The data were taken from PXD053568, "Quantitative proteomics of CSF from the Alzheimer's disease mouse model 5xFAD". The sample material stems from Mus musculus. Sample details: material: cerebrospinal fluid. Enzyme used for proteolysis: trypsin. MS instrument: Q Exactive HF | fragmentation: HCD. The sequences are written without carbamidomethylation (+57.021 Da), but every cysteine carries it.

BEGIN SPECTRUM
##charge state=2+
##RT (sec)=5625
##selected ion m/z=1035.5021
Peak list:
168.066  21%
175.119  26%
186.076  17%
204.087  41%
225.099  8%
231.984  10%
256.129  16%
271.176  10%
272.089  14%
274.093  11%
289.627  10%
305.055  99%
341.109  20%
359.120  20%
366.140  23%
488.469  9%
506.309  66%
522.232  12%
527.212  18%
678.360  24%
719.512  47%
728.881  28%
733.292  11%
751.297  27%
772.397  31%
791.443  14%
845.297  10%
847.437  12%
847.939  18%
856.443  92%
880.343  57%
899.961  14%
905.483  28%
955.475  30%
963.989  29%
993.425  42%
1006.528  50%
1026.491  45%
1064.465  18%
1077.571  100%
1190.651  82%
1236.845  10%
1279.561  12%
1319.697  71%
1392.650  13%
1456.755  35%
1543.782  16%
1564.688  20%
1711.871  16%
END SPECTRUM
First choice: [Formyl]-DQSPASHEIATNLGDFALR [tentative]; or [Formyl]-DQSPASHEIATNLGDFAIR [tentative]
Leucine and isoleucine cannot be told apart here.
Annotation under the best match: {"y1": 175.119, "int SH": 225.099, "int SPA": 256.129, "y2-NH3": 271.176, "b2": 272.089, "b3-H2O": 341.109, "b3": 359.120, "y4": 506.309, "int PASHE": 522.232, "b5": 527.212, "y6": 678.360, "y13++": 728.881, "b7-H2O": 733.292, "b7": 751.297, "y14++": 772.397, "y7": 791.443, "y16-H2O++": 847.437, "y16-NH3++": 847.939, "y16++": 856.443, "b8": 880.343, "y17++": 899.961, "y8": 905.483, "y18-NH3++": 955.475, "y18++": 963.989, "b9": 993.425, "y9": 1006.528, "prec-H2O++": 1026.491, "b10": 1064.465, "y10": 1077.571, "y11": 1190.651, "b12": 1279.561, "y12": 1319.697, "b13": 1392.650, "y13": 1456.755, "y14": 1543.782, "b15": 1564.688, "y16": 1711.871}